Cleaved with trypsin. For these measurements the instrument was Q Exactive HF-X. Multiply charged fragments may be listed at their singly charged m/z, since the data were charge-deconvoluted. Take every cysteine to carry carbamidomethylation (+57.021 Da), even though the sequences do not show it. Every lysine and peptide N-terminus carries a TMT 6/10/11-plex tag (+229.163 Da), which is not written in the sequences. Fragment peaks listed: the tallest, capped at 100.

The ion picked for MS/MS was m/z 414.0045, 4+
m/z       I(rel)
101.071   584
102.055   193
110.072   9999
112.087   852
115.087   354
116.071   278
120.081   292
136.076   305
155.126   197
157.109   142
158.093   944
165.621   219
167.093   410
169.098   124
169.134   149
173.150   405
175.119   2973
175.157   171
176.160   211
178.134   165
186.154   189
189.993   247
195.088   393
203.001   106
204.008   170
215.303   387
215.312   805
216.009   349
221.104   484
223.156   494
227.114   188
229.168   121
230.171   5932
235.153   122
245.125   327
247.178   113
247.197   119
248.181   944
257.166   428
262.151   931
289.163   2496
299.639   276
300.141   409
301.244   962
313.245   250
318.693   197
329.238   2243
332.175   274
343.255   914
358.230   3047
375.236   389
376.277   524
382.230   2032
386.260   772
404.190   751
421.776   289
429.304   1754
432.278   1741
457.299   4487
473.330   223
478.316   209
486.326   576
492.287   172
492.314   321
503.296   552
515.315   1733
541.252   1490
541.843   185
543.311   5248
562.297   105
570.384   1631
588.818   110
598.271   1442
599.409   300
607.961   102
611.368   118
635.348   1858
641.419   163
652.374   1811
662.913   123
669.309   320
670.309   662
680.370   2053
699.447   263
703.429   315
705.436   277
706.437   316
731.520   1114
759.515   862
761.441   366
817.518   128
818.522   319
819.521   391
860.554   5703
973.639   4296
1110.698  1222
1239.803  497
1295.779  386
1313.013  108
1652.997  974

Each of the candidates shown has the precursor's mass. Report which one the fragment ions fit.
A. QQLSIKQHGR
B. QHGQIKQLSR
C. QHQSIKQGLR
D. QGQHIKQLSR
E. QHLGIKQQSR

QGQHIKQLSR (D). Matched b and y ions: 3 for A, 9 for B, 3 for C, 11 for D and 4 for E.

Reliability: 0.99
Assigned peaks: 101.071 is immonium Q, 110.072 is immonium H, 112.087 is immonium R-NH3, 157.109 is y1-H2O, 158.093 is y1-NH3, 175.119 is y1, 230.171 is tag ion, 245.125 is y2-NH3, 262.151 is y2, 332.175 is b4-NH3(2+), 358.230 is b1, 375.236 is y3, 421.776 is y5-H2O(2+), 478.316 is y6-H2O(2+), 486.326 is int(KQ), 503.296 is y4, 515.315 is a3, 543.311 is b3, 599.409 is int(IKQ), 611.368 is y8-NH3(2+), 652.374 is a4, 680.370 is b4, 860.554 is y5, 973.639 is y6, 1110.698 is y7, 1295.779 is y9, 1652.997 is parent